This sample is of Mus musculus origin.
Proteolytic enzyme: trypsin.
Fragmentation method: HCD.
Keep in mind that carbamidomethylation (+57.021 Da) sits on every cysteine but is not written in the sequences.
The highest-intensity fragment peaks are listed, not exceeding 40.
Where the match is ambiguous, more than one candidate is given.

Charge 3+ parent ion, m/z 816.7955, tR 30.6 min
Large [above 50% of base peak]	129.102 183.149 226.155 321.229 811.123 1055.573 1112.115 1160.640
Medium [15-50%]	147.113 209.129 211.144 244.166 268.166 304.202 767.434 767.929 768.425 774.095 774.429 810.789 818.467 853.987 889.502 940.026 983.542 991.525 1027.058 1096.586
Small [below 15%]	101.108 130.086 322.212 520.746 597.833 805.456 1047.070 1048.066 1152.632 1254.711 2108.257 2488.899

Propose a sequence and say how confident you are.
KPLGSSTAAPQRPIATQRTTAAPK
Chance of being right: 99%

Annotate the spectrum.
y21^2+ at 1055.573, y1-H2O at 129.102, prec-NH3^3+ at 811.123, internal PL-CO at 183.149, b3-H2O at 321.229, b2 at 226.155, y22^2+ at 1112.115, y23^2+ at 1160.640, y23^3+ M+1 at 774.429, prec-H2O^3+ at 810.789, y2 at 244.166, internal PLG at 268.166, internal PL at 211.144, y19^2+ at 983.542, y1 at 147.113, y17^2+ at 889.502, y18^2+ at 940.026, y23^3+ at 774.095, y16^2+ at 853.987, y15^2+ at 818.467, y20^2+ at 1027.058, b2-NH3 at 209.129, b12^2+ at 597.833, y12 at 1254.711, a1 at 101.108, b3-NH3 at 322.212, y1-NH3 at 130.086